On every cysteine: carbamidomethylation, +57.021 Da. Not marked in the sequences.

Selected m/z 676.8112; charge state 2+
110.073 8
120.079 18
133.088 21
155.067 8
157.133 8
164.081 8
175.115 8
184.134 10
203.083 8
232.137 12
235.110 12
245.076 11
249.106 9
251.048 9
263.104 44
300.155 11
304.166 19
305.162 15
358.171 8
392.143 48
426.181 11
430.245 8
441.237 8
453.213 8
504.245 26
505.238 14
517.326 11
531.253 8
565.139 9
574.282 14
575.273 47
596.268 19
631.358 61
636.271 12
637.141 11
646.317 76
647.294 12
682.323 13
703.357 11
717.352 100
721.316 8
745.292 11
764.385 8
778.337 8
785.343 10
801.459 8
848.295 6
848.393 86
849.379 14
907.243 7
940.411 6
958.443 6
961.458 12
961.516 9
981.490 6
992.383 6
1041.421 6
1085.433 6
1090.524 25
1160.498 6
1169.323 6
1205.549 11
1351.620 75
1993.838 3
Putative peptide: FDELMAAAAEER (confidence 0.99)
Mods: none
Monoisotopic mass: 1351.6078 Da
Precursor mass error: +0.0 ppm
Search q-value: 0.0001
Neutral mass: 1351.608 Da
Residues whose order the peaks leave open: A9-E10, E11-R12
Ions assigned: imm. F = 120.079, internal MA = 203.083, a2 = 235.110, internal DE = 245.076, b2 = 263.104, y2 = 304.166, b3 = 392.143, y4 = 504.245, b4 = 505.238, y5 = 575.273, b5 = 636.271, y6 = 646.317, y7 = 717.352, b7 = 778.337, y8 = 848.393, b8 = 849.379, y9 = 961.458, y10 = 1090.524, b11-H2O = 1160.498, y11 = 1205.549

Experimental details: Experimental condition: organism: Hordeum vulgare; strain: Golden Promise; material: embryo; extract: phosphopeptide enrichment (HAMMOC, titania). Digestion: trypsin. MS/MS acquired on TripleTOF 5600.